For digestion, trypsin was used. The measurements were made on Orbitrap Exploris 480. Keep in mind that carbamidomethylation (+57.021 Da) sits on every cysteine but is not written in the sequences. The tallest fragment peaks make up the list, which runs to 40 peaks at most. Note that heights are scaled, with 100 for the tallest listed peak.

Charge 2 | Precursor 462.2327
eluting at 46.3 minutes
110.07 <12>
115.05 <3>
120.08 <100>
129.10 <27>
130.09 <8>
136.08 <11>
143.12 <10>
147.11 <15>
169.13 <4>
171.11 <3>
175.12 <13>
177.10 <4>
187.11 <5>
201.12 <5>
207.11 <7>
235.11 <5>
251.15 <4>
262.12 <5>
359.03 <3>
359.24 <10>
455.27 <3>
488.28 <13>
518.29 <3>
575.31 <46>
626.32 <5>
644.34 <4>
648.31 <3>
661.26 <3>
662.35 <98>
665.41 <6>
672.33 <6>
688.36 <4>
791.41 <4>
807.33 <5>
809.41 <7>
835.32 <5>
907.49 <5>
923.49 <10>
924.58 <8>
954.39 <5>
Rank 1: GGFSSEALR
How sure: confident
Other contenders: none found
Elemental formula: C39H62N12O14 | Calculated mass: 922.4508 Da | Error: +0.0 ppm | Cleavages seen: 6 of 8
Labelled peaks:
y1: 175.12
y3: 359.24
y4: 488.28
y5: 575.31
y6: 662.35
y7: 809.41
b2: 115.05
b3: 262.12
y6-H2O: 644.34
y7-H2O: 791.41
internal FS-CO: 207.11
internal FS: 235.11
imm(F): 120.08